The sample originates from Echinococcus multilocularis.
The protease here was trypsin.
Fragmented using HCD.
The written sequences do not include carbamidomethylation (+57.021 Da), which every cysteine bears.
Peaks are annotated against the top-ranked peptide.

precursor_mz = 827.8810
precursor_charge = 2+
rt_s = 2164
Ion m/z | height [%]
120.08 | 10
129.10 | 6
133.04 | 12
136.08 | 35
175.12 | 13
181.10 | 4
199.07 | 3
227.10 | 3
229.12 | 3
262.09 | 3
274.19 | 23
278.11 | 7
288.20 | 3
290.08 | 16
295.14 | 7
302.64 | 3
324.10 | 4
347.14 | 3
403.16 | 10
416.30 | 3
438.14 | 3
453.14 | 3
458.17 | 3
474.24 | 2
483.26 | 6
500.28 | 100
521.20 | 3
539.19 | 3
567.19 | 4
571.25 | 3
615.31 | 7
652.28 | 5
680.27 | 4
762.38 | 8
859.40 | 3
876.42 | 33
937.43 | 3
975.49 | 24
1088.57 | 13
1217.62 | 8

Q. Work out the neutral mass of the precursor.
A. Applying (m/z − 1.00728) × 2 yields 1653.747 Da.

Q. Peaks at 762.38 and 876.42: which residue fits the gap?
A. Gap of 114.04 observed, consistent with residue mass 114.04 for asparagine (N).

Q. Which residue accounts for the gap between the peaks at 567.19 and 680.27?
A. Between the peaks lies a gap of 113.08, matching leucine or isoleucine (L/I), for which the residue mass is 113.08.

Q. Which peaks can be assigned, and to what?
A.
175.12  y1 +R
274.19  y2 +V
500.28  y4 +PE
615.31  y5 +D
762.38  y6 +F
876.42  y7 +N
975.49  y8 +V
1088.57  y9 +L
1217.62  y10 +E
278.11  b3 +GGY
438.14  b4 +C
567.19  b5 +E
680.27  b6 +L
483.26  y4-NH3
859.40  y7-NH3
652.28  a6
227.10  internal-PE
229.12  internal-EV
262.09  internal-CE-CO
290.08  internal-CE
324.10  internal-YC
403.16  internal-CEL
453.14  internal-YCE
120.08  F immonium
133.04  C(cam) immonium
136.08  Y immonium

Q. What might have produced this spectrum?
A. GGYCELVNFDPEVR
Match probability: 99%

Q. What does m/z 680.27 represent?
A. The identity of the m/z 680.27 peak is b6: the first 6 residues (GGYCEL), charge 1+.

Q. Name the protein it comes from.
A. alanine transaminase (EmuJ_000475400, A0A068Y5S3), residues 331 to 344.